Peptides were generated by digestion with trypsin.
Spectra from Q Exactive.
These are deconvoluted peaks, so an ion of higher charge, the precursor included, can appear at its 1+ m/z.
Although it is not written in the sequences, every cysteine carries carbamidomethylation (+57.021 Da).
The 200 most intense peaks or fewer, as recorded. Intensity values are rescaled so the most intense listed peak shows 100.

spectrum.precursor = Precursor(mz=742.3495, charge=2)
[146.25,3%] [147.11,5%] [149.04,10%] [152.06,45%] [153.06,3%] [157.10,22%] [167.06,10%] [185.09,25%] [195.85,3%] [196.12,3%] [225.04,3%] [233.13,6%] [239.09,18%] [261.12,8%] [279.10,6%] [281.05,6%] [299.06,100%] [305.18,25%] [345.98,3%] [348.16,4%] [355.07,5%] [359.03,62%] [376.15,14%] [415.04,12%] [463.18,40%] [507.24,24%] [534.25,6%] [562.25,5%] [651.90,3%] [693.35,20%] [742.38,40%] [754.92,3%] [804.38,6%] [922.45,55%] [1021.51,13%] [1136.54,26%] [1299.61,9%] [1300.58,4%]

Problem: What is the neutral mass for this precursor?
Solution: 1482.684 Da = 2 × (m/z − 1.00728).

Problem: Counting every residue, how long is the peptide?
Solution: Number of residues: 14.

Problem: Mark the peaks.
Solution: 922.45 -> y9; 463.18 -> b4; 1136.54 -> y11; 185.09 -> b2; 305.18 -> y3; 507.24 -> y5; 157.10 -> a2; 693.35 -> y7; 376.15 -> int PYD; 1021.51 -> y10; 1299.61 -> y12; 261.12 -> int PY; 804.38 -> y8-17; 534.25 -> a5; 233.13 -> int PY-28; 279.10 -> int YD; 147.11 -> y1; 562.25 -> b5; 348.16 -> b3

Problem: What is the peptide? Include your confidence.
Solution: SPYDVTQSVSDTGK, probability 0.99